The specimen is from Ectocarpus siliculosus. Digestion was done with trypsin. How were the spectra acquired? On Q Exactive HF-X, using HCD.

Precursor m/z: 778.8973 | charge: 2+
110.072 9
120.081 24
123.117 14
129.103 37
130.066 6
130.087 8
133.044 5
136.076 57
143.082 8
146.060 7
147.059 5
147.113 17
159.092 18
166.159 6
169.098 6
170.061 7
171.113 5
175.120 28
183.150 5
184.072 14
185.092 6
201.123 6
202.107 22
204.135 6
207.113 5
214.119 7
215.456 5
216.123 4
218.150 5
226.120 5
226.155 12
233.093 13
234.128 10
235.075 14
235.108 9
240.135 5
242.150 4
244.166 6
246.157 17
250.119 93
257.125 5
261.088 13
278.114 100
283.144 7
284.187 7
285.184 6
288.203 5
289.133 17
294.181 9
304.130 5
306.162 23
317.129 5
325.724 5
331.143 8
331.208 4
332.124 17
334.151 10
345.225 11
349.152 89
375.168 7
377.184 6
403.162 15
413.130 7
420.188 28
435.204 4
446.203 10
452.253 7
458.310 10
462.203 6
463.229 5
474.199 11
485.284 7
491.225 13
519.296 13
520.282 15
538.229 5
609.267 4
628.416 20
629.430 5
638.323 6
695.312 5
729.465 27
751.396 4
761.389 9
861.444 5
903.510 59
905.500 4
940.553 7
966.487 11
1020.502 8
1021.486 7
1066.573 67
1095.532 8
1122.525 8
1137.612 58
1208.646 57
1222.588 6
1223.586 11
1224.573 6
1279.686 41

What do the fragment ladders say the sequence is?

The precursor ion at m/z 778.8973 carries charge 2+, so its neutral mass is 1555.780 Da.

The y series goes from the C-terminus, and its starting value is water plus a proton (19.018):
y1 175.120: +156.102 = R
y2 246.157: +71.037 = A
y3 345.225: +99.068 = V
y4 458.310: +113.085 = L/I
y6 628.416: +170.106 = a mass that would fit A + V, or G + L/I
y7 729.465: +101.049 = T
y? 903.510: +174.045 = possibly S + S
y? 1066.573: +163.063 = Y
y? 1137.612: +71.039 = A
y? 1208.646: +71.034 = A
y? 1279.686: +71.040 = A
MH+ minus the last y ion: 277.10 = a mass that would fit N + Y

b ladder (N-terminus first), start = proton (1.007):
b2 278.114: +277.107 = a mass that would fit N + Y
b3 349.152: +71.038 = A
b4 420.188: +71.036 = A
b5 491.225: +71.037 = A

Putting the steps together: {277.107}AAAY{174.045}T{170.106}LVAR. This is not a full sequence. Each L may be isoleucine.

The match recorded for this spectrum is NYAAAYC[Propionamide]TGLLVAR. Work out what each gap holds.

- NY: calculated 277.106, observed 277.107
- C[Propionamide]: calculated 174.046, observed 174.045
- GL: calculated 170.106, observed 170.106
Total: 1555.782 Da calculated, 1555.780 Da from the precursor.

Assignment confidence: 90%
Peak annotations:
m/z 136.076: immonium Y
m/z 143.082: int. AA
m/z 171.113: int. GL
m/z 175.120: y1
m/z 207.113: int. YA-28
m/z 214.119: int. AAA
m/z 235.108: int. YA
m/z 246.157: y2
m/z 250.119: a2
m/z 261.088: b2-17
m/z 278.114: b2
m/z 331.143: b3-18
m/z 332.124: b3-17
m/z 345.225: y3
m/z 349.152: b3
m/z 377.184: int. YAAA
m/z 403.162: b4-17
m/z 420.188: b4
m/z 458.310: y4
m/z 463.229: a5
m/z 474.199: b5-17
m/z 491.225: b5
m/z 628.416: y6
m/z 729.465: y7
m/z 903.510: y8
m/z 1066.573: y9
m/z 1137.612: y10
m/z 1208.646: y11
m/z 1279.686: y12